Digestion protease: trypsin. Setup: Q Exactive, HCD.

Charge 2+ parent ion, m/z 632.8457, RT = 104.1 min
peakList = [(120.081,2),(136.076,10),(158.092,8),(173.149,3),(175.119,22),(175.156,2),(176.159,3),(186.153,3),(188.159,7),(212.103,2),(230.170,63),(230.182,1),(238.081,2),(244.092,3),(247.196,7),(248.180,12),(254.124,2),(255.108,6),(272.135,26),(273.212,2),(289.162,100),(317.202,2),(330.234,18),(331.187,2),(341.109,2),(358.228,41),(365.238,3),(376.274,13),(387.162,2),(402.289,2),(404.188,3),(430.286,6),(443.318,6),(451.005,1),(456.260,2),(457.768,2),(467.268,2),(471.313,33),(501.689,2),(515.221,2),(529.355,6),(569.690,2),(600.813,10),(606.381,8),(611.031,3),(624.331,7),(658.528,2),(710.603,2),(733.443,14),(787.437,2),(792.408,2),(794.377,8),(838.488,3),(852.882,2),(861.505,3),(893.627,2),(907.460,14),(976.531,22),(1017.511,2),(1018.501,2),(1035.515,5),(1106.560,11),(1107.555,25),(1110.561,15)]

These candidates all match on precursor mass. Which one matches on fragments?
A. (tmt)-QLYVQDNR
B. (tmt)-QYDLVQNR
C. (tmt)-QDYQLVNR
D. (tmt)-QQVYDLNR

A = (tmt)-QLYVQDNR. Matches (b and y ions) = 10 for A, 5 for B, 5 for C and 5 for D.

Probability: 0.99
Labelled peaks: 136.076: Y immonium; 158.092: y1-NH3; 175.119: y1; 230.170: cleaved tag; 244.092: int(QD); 272.135: y2-NH3; 289.162: y2; 330.234: a1; 358.228: b1; 387.162: y3-NH3; 404.188: y3; 443.318: a2; 471.313: b2; 515.221: y4-NH3; 606.381: a3; 624.331: prec-NH3^2; 733.443: b4; 794.377: y6; 861.505: b5; 907.460: y7; 976.531: b6